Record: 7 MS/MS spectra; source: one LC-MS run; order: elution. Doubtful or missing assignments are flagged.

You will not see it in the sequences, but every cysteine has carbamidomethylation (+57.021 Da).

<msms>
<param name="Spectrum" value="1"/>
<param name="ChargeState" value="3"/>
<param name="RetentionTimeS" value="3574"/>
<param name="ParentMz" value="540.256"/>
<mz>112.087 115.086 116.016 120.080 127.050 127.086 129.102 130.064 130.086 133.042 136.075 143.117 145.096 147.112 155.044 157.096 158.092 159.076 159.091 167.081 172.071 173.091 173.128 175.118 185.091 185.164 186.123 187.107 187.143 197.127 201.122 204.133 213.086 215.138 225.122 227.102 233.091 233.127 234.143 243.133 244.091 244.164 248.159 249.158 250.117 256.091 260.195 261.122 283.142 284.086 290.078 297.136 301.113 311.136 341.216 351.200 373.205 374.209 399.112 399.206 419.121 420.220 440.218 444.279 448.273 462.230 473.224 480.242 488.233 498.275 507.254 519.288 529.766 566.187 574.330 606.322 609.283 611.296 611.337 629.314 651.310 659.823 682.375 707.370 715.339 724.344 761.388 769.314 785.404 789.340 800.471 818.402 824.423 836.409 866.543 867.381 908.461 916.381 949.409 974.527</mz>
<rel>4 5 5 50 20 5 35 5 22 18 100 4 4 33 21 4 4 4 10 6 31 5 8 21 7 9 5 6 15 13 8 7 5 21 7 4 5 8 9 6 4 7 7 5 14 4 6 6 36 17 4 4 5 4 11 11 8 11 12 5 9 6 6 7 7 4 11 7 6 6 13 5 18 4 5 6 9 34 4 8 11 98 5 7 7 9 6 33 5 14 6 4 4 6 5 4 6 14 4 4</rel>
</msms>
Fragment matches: none made
Best hit: unknown
Measured neutral mass: 1617.746 Da

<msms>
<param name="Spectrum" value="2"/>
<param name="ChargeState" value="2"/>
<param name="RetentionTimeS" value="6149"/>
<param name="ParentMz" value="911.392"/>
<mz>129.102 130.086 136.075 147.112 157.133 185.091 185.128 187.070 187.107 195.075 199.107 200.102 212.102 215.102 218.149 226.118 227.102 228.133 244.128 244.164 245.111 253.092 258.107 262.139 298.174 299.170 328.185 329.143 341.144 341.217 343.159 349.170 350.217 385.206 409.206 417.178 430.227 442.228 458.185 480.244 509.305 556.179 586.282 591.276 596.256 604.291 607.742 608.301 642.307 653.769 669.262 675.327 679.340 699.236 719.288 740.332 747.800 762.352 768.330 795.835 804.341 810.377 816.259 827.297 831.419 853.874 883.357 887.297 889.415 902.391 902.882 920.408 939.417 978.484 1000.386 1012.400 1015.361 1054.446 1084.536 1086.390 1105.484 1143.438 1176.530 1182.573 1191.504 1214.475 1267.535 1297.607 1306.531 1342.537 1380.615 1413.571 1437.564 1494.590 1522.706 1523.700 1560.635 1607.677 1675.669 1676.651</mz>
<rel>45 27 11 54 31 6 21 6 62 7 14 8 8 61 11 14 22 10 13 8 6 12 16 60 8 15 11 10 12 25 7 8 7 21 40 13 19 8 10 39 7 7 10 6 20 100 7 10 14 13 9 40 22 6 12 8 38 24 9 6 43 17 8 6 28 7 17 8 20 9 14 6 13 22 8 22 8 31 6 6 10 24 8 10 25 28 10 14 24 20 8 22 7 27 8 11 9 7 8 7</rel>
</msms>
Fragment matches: none made
Best hit: unassigned
Measured neutral mass: 1820.769 Da

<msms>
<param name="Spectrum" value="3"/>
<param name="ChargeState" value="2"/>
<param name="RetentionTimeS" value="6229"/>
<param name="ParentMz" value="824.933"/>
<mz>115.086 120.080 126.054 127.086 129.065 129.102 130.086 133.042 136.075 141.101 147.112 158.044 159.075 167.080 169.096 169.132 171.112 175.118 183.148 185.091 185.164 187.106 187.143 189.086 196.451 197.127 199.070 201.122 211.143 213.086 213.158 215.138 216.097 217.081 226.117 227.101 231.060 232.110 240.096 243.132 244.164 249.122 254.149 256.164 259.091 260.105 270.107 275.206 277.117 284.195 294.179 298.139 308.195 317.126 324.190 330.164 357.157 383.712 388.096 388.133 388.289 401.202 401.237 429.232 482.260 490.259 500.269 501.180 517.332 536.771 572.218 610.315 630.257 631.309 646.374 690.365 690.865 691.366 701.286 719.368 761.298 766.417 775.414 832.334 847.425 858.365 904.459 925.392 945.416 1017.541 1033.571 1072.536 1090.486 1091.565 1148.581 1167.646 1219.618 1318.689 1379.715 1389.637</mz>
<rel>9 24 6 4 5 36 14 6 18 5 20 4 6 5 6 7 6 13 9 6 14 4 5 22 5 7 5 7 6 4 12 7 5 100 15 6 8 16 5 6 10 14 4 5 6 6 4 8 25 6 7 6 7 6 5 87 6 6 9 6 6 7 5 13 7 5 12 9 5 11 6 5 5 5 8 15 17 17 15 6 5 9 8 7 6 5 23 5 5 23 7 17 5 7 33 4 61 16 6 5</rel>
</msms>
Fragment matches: none made
Best hit: no confident match
Measured neutral mass: 1647.851 Da
Some peaks fit a peptide that may have been co-isolated: FELPMGASEQPPLPQQTQNQTK (3+), giving y_1 = 147.112, b_2 = 277.117, y_4 = 490.259, y_6 = 719.368, y_7 = 847.425, y_9 = 1072.536, b_10 = 1090.486

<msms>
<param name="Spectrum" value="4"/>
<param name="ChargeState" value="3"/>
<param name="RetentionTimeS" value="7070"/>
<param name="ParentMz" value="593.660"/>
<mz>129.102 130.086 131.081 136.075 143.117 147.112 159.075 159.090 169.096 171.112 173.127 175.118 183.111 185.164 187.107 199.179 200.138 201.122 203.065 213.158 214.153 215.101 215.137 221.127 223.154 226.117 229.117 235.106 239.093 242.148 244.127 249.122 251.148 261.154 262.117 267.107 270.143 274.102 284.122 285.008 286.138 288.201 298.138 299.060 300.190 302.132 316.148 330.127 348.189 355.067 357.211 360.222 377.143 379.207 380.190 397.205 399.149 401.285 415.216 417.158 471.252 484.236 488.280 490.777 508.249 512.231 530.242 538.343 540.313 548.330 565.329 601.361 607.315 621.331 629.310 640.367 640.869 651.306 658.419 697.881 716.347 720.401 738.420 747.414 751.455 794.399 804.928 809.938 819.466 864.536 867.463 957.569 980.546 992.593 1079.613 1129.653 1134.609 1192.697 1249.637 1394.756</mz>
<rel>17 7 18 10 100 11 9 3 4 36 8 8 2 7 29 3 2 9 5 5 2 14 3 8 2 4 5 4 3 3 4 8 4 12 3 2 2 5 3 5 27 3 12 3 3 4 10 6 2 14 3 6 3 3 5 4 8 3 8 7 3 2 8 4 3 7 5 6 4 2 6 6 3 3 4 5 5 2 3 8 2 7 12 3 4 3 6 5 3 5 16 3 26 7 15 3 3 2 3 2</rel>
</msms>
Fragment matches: none made
Best hit: no peptide assigned
Measured neutral mass: 1777.958 Da

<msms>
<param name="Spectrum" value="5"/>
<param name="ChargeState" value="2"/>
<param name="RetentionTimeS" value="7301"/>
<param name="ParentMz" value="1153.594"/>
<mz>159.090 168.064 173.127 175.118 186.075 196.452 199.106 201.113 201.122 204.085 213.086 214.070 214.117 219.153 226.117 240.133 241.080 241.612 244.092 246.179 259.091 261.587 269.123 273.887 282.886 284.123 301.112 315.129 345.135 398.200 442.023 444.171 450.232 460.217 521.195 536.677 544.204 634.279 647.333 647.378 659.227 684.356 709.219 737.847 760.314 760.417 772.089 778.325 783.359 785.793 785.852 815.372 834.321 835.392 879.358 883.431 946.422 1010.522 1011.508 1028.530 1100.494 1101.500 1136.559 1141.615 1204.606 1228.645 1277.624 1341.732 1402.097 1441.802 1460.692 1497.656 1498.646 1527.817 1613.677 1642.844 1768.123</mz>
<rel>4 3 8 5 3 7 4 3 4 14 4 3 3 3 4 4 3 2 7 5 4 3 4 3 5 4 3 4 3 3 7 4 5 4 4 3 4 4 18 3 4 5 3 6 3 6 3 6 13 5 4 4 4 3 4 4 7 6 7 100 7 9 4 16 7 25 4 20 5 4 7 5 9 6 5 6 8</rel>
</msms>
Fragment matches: none made
Best hit: unknown
Measured neutral mass: 2305.173 Da
Some peaks fit a peptide that may have been co-isolated: GSLGYGQDSVLSLPGNIGTQDVK (2+), giving y_2 = 246.179, y_6 = 647.333, y_7 = 760.417, y_10 = 1028.530, y_11 = 1141.615, y_13 = 1341.732

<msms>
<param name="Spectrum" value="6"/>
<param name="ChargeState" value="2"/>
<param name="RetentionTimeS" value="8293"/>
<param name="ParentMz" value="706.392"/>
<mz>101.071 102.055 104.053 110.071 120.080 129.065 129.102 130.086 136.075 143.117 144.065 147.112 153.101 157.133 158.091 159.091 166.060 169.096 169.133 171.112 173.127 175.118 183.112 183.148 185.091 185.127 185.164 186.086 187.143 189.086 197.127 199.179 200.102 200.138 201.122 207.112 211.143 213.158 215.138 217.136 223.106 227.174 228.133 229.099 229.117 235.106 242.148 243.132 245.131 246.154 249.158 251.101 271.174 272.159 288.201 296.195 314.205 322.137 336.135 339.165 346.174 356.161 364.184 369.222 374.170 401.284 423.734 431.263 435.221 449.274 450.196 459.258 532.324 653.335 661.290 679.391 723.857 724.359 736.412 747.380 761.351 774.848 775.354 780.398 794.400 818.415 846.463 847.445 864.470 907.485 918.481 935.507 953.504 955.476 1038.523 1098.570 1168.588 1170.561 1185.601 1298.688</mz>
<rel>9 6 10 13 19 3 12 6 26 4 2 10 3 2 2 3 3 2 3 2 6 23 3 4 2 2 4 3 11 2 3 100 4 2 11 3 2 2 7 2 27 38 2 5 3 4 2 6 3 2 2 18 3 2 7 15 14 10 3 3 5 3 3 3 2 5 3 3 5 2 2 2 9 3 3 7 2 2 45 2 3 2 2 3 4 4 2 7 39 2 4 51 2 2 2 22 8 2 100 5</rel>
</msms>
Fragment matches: none made
Best hit: no confident match
Measured neutral mass: 1410.769 Da

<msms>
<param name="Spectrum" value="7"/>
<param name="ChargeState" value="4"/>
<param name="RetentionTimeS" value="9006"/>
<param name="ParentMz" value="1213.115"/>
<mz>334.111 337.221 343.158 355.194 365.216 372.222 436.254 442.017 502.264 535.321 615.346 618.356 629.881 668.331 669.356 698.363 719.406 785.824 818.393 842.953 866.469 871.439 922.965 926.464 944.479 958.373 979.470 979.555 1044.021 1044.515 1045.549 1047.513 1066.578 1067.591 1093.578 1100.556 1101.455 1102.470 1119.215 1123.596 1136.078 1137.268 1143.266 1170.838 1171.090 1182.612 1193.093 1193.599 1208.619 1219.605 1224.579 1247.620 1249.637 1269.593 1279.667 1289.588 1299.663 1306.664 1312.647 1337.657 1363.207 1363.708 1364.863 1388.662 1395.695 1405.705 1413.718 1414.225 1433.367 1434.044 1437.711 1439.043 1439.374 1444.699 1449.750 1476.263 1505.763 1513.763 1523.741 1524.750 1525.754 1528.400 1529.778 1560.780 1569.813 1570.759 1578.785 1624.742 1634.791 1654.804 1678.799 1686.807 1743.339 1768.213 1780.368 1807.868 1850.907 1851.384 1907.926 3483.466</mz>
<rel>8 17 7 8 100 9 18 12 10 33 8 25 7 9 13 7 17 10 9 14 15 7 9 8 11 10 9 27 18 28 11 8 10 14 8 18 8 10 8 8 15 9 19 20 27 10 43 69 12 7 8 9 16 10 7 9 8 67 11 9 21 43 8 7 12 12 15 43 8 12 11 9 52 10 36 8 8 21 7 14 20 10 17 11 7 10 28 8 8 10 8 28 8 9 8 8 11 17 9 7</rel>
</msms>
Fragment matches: none made
Best hit: no confident match
Measured neutral mass: 4848.431 Da

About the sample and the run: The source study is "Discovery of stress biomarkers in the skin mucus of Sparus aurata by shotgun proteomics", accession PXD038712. The sample material stems from Sparus aurata. The sample: material: skin mucus; treatment: hypoxia. Digest: trypsin. Spectra were acquired on Q Exactive.